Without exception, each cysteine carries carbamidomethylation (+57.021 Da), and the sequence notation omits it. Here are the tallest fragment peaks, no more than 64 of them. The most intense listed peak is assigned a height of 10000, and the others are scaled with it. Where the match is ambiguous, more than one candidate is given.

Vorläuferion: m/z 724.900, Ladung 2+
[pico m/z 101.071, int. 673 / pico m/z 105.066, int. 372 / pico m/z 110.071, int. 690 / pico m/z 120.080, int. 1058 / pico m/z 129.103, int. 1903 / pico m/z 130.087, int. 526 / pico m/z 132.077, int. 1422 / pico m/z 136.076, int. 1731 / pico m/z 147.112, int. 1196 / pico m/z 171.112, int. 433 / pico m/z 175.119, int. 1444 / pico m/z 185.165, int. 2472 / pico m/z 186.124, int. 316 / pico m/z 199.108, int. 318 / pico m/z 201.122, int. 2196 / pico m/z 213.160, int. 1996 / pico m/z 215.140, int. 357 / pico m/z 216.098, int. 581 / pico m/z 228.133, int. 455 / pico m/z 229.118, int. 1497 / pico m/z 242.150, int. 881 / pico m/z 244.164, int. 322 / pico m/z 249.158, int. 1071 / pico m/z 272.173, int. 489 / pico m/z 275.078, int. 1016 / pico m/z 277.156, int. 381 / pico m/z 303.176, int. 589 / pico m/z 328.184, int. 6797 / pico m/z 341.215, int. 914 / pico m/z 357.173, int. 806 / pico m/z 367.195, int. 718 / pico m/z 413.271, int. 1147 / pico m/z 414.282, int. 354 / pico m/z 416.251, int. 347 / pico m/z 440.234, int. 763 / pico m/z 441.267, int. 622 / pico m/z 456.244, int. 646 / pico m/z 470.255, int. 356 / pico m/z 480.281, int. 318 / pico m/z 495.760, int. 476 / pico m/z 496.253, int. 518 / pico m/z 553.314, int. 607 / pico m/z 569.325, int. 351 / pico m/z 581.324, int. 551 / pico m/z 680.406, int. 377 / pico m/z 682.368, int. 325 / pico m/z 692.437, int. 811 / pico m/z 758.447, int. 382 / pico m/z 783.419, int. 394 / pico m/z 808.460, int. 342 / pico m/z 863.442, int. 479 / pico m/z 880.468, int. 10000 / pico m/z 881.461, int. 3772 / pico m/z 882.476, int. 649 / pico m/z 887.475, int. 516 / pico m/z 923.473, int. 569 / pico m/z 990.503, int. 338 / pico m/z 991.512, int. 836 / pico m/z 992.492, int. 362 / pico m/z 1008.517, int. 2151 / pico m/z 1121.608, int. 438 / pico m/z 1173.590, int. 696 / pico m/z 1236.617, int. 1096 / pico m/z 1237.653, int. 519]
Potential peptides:
- VLDIQPTEIHQR (99%)
Molecular formula: C63H105N19O20; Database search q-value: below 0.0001
Peak assignments: 175.12 -> y1, 303.18 -> y2, 440.23 -> y3, 553.31 -> y4, 682.37 -> y5, 783.42 -> y6, 880.47 -> y7, 1008.52 -> y8, 1121.61 -> y9, 1236.62 -> y10, 213.16 -> b2, 328.18 -> b3, 441.27 -> b4, 569.33 -> b5, 863.44 -> y7-17, 990.50 -> y8-18, 991.51 -> y8-17, 495.76 -> y8-18(2+), 496.25 -> y8-17(2+), 185.17 -> a2, 413.27 -> a4, 171.11 -> internal PT-28, 199.11 -> internal PT, 201.12 -> internal LD-28, 229.12 -> internal LD, 242.15 -> internal IQ, 357.17 -> internal DIQ, 101.07 -> Imm-Q, 110.07 -> Imm-H

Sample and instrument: The biological material was derived from Arabidopsis thaliana. The proteins underwent trypsin digestion. Source instrument: Q Exactive Plus.